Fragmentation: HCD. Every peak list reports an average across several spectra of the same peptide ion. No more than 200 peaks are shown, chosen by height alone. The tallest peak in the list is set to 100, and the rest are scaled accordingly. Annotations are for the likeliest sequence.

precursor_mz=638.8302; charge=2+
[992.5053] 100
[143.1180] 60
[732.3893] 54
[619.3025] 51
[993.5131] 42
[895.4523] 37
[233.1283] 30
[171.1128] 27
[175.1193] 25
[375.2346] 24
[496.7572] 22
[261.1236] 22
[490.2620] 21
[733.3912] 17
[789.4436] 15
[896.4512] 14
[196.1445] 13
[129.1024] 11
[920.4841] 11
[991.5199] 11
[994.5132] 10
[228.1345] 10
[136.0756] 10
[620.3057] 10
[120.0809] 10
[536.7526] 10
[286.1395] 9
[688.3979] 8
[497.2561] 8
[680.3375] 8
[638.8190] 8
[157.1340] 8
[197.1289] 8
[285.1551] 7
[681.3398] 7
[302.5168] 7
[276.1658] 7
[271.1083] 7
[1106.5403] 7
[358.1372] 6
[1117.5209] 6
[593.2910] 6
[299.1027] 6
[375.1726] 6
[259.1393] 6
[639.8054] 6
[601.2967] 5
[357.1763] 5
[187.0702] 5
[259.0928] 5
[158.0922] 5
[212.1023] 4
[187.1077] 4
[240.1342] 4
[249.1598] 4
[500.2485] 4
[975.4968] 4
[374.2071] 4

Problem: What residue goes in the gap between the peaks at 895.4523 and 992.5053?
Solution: The peaks are 97.0530 apart, matching proline (P) with residue mass 97.0528.

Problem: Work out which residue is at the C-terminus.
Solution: R, that is, arginine.

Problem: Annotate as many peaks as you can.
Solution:
y1	175.1193
y2	276.1658
y3	375.2346
y4	490.2620
y5	619.3025
y6	732.3893
y7	895.4523
y8	992.5053
y8 2+	496.7572
y9	1106.5403
b2	171.1128
b3	285.1551
y1-NH3	158.0922
y2-NH3	259.1393
y5-H2O	601.2967
a2	143.1180
internal-NP	212.1023
internal-LN	228.1345
internal-PY-CO	233.1283
internal-PY	261.1236
internal-PYI	374.2071
internal-NPY	375.1726
imm(Y)	136.0756
y8 2+ isotope	497.2561
y5 isotope	620.3057
y6 isotope	733.3912
y7 isotope	896.4512
y8 isotope	993.5131
y8 2nd isotope	994.5132

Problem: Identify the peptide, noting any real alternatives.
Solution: GLNPYIEDVTR 99%